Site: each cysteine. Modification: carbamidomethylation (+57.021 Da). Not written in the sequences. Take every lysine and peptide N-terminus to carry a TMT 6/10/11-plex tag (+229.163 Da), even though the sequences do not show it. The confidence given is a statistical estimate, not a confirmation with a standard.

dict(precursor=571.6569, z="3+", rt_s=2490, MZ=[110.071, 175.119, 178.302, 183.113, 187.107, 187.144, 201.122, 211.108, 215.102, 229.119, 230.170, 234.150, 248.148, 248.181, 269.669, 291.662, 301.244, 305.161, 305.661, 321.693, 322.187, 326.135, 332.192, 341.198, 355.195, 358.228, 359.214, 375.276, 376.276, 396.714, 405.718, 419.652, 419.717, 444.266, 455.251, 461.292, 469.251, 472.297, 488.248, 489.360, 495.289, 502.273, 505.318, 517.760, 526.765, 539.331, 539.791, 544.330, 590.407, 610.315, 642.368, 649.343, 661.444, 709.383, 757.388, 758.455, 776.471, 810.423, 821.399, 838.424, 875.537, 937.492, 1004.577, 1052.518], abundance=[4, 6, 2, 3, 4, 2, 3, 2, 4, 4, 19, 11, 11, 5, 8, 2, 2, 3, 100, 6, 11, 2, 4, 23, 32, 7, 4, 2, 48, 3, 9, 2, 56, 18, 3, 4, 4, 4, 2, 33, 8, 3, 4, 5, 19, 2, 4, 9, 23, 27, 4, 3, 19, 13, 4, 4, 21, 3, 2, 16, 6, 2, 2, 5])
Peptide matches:
* QHDVEVDATLK - 99%
Elemental formula: C69[13C]8H127N17[15N]2O24; Matched intensity: 74%; Bonds covered: 10 of 10; Protein match: Collagen alpha-1(II) chain (Col2a1, P28481); Position in protein: 1250-1260; Taxon: Mus musculus; Measured neutral mass: 1711.949 Da
Explained peaks:
m/z 376.276: y1+
m/z 489.360: y2+
m/z 590.407: y3+
m/z 661.444: y4+
m/z 776.471: y5+
m/z 875.537: y6+
m/z 1004.577: y7+
m/z 358.228: b1+
m/z 495.289: b2+
m/z 248.148: b2++
m/z 610.315: b3+
m/z 305.661: b3++
m/z 709.383: b4+
m/z 355.195: b4++
m/z 838.424: b5+
m/z 419.717: b5++
m/z 937.492: b6+
m/z 469.251: b6++
m/z 1052.518: b7+
m/z 526.765: b7++
m/z 758.455: y5-H2O+
m/z 821.399: b5-NH3+
m/z 517.760: b7-H2O++
m/z 187.107: int DV-CO
m/z 201.122: int VE-CO
m/z 211.108: int VE-H2O
m/z 215.102: int DV
m/z 229.119: int VE
m/z 110.071: imm(H)
m/z 230.170: tag ion

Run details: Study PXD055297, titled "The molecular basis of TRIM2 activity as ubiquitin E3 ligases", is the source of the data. Species listed for the study: Homo sapiens and Mus musculus. Recorded for this sample: method: TMT isobaric labelling, high pH reversed-phase fractionation, nanoLC-MS/MS DDA; fraction: fraction 7. For digestion, trypsin was used. Method used for fragmentation: HCD.